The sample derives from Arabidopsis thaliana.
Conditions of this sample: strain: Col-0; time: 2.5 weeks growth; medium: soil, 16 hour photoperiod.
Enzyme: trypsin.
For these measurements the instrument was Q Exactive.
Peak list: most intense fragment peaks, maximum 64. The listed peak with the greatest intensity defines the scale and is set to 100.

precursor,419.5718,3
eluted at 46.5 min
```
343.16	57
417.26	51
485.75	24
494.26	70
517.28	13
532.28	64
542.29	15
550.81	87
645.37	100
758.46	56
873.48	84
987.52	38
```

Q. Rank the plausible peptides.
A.
1. GVLNDLLDNRK (prob. 99%)

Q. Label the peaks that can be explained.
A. 645.37 y5 | 550.81 y9²⁺ | 873.48 y7 | 494.26 y8²⁺ | 532.28 y4 | 343.16 internal LND | 758.46 y6 | 417.26 y3 | 987.52 y8 | 485.75 y8-NH3²⁺ | 542.29 y9-NH3²⁺

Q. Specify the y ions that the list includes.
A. y3, y4, y5, y6, y7, y8 and y9.

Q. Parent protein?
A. ATP synthase subunit b, chloroplastic (atpF, P56759), residues 47 to 57.